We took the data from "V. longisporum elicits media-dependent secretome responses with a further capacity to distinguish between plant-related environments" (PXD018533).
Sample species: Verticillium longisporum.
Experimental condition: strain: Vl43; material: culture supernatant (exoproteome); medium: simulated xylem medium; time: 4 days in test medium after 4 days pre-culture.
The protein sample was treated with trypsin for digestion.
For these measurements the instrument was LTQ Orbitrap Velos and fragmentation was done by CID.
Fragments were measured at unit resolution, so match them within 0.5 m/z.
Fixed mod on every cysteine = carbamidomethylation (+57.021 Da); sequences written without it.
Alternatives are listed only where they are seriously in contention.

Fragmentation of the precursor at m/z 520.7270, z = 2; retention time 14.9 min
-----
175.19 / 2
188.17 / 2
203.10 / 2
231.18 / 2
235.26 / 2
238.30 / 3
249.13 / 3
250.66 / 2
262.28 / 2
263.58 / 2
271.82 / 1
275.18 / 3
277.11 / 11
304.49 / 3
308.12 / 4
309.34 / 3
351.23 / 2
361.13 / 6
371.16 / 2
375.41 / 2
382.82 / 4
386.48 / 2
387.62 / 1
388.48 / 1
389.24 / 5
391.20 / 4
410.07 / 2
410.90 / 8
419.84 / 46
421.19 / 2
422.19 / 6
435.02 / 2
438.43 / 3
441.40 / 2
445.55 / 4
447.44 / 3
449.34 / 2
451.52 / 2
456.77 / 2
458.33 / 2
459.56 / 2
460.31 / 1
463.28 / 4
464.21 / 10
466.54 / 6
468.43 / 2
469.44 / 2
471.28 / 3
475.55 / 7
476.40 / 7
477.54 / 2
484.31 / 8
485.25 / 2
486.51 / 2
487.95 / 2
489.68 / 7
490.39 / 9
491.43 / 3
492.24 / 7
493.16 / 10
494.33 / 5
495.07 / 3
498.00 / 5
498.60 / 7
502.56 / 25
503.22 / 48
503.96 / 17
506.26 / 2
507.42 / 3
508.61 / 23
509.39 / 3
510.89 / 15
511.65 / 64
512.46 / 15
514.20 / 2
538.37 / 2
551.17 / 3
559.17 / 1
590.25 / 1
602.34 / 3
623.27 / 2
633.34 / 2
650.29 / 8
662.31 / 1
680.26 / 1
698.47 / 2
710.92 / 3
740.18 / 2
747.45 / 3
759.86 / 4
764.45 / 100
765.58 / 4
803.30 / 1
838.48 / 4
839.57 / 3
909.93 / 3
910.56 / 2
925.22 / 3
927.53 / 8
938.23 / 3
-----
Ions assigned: y1 = 175.19; b2 = 277.11; y3 = 361.13; b3 = 391.20; y7++ = 464.21; y4 = 490.39; y4 isotope = 491.43; prec-H2O++ = 511.65; b4 = 551.17; y5 = 650.29; y6 = 764.45; y6 isotope = 765.58; y7 = 927.53
Candidate sequences:
#1 IYNCEGER, 99%
PTMs: only the fixed ones
Backbone bonds with an ion: 6 of 7